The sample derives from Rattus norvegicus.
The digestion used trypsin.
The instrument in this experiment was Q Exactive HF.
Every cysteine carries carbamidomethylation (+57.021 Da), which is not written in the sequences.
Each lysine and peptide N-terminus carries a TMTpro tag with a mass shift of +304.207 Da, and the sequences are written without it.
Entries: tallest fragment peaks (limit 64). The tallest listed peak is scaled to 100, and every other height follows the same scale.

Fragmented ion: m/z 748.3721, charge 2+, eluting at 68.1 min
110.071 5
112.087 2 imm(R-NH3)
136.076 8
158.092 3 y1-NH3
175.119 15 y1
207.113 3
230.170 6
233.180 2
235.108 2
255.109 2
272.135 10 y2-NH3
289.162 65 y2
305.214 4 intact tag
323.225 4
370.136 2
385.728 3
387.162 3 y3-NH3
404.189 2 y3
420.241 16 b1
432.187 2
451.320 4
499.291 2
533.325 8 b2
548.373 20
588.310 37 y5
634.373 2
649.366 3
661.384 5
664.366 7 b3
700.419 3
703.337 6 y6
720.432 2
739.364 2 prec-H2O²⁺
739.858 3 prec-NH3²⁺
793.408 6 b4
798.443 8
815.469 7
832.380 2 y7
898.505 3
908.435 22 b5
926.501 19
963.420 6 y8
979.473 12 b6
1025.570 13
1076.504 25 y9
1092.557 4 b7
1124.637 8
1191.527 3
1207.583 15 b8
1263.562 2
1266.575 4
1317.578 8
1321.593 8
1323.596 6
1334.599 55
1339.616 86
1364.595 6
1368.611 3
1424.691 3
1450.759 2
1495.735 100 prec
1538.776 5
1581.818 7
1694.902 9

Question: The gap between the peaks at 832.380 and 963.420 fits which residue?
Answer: Observed 131.040, residue mass 131.040, matched to methionine (M).

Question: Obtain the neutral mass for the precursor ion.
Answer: In daltons, 1494.730, from (m/z − 1.00728) × 2.

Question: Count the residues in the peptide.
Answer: Residues: 10.

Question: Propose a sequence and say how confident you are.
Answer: DIMEDAIDNR (confidence 0.99)

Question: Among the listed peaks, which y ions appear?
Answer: y1, y2, y3, y5, y6, y7, y8 and y9.

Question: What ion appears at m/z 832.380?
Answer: m/z 832.380, ion y7, the last 7 residues (EDAIDNR), charge 1+.